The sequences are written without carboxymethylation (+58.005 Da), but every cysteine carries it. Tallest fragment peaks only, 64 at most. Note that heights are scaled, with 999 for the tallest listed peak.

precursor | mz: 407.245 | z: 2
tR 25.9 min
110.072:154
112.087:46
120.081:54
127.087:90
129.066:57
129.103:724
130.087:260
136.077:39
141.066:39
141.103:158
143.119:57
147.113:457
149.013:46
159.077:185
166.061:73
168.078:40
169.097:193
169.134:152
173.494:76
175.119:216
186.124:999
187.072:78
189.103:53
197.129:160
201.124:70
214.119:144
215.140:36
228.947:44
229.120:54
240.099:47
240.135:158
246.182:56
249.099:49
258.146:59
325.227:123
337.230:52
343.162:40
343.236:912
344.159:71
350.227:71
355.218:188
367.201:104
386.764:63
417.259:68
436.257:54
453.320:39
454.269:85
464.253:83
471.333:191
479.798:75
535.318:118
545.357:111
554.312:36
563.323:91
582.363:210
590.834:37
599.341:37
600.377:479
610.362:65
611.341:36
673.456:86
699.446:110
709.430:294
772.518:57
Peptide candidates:
1) NVEKPVK 0.99
Modified residues: none
Calculated mass: 812.4756 Da
Share of listed intensity explained: 61%
Bond coverage: 6 of 6
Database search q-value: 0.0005
Specificity: one end was not made by the enzyme
Order not fixed by the main ion series: none
Peak identities: y1 (147.11) | y2 (246.18) | y3 (343.24) | y4 (471.33) | y5 (600.38) | y6 (699.45) | y6 2+ (350.23) | b2 (214.12) | b3 (343.16) | y1-H2O (129.10) | y1-NH3 (130.09) | y3-H2O (325.23) | y4-H2O (453.32) | y5-H2O (582.36) | a2 (186.12) | int. PV-CO (169.13) | int. PV (197.13) | int. VE-CO (201.12) | int. VE (229.12) | int. EK-H2O (240.14) | int. EK (258.15) | int. VEKP (454.27)

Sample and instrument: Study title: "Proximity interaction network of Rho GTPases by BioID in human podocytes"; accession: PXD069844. The sample is from Homo sapiens. The sample: material: immortalized podocytes, streptavidin pulldown; treatment: BioID bait Rac1; genotype: wild type. Proteolysis: trypsin. Spectrometer: Orbitrap Fusion.